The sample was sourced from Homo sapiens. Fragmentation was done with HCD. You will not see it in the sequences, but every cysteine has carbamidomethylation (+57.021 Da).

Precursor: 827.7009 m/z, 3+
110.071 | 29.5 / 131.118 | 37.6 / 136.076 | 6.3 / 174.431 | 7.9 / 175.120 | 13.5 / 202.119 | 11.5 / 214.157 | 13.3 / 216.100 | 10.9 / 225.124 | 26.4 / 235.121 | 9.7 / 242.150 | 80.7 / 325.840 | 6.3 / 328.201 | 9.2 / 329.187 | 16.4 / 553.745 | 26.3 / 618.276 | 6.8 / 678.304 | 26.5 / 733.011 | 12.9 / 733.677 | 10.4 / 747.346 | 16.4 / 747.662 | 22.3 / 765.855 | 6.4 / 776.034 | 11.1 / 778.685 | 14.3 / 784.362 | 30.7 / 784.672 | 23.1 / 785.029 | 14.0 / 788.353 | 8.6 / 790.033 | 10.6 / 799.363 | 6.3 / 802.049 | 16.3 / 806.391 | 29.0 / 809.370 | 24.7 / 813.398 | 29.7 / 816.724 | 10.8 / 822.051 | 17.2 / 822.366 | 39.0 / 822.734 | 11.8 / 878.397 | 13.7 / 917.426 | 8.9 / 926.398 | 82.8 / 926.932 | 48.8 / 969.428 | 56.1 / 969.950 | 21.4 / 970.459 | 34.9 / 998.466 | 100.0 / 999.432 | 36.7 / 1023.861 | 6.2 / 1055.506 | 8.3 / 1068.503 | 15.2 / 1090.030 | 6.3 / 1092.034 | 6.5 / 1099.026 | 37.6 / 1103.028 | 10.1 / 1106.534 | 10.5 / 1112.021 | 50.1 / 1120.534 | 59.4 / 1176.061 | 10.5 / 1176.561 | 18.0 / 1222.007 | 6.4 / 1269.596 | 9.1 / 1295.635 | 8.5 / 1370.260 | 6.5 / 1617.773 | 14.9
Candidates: {"IQSRGSPHSSSSYHYQSEGTER via the M+1 peak": "90%"}
PTMs: none | Theoretical neutral mass: 2479.1112 Da | Protein's organism: Homo sapiens
Peak identities:
mz,ion
175.120,y1
678.304,y6
969.428,y8
553.745,y9++
926.398,y16++
242.150,b2
329.187,b3
788.353,y7-H2O
225.124,b2-NH3
1106.534,b11-H2O
747.346,b14-H2O++
214.157,a2
110.071,immonium H
136.076,immonium Y